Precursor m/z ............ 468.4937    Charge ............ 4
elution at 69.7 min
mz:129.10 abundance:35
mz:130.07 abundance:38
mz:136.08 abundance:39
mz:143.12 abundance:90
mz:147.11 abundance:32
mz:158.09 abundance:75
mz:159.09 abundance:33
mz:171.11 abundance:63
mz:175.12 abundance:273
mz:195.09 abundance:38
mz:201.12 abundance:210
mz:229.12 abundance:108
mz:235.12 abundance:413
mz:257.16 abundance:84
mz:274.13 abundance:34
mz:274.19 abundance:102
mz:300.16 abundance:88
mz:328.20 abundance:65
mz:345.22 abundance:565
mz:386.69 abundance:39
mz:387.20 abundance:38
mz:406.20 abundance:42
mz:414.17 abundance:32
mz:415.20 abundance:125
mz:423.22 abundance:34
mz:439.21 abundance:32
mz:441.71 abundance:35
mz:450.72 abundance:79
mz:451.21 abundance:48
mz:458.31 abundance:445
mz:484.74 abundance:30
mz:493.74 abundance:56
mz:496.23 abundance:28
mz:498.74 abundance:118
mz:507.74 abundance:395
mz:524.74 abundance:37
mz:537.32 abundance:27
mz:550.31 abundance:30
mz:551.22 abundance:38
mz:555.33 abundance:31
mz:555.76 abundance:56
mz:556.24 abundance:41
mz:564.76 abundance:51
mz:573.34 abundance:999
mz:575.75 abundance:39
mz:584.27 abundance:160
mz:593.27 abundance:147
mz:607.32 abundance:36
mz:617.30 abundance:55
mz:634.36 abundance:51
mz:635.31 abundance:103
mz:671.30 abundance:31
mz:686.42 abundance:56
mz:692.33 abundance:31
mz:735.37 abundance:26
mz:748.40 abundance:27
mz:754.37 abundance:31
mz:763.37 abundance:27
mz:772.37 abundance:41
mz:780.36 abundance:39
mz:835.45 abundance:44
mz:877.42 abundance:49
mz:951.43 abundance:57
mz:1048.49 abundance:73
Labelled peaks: 143.12 (int(GL-CO)), 158.09 (y1-NH3), 171.11 (int(GL)), 175.12 (y1), 195.09 (int(HG)), 201.12 (int(LD-CO)), 229.12 (int(LD)), 235.12 (b2), 257.16 (y2-NH3), 274.19 (y2), 300.16 (int(DIA)), 328.20 (y3-NH3), 345.22 (y3), 386.69 (b7 2+), 406.20 (b8-H2O 2+), 415.20 (b8 2+), 441.71 (b9-H2O 2+), 450.72 (b9 2+), 458.31 (y4), 498.74 (b10-H2O 2+), 507.74 (b10 2+), 555.33 (y5-H2O), 555.76 (b11-H2O 2+), 564.76 (b11 2+), 573.34 (y5), 584.27 (b12-H2O 2+), 593.27 (b12 2+), 607.32 (a6), 617.30 (b6-H2O), 635.31 (b6), 686.42 (y6), 754.37 (b7-H2O), 772.37 (b7)
Candidate: HPSELAHGANNGLDIAVR
Chance of being right: 99%
Lower-ranked matches: none found
Elemental formula: C79H127N27O26; Matched intensity: 82%; Bond coverage: 13 of 17; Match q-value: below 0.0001

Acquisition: Sample species: Glycine max. Experimental condition: material: leaf; setting: growth chamber, vermiculite; time: 28 days after planting. Peptides were produced with trypsin as the protease. Note that the instrument was Q Exactive HF.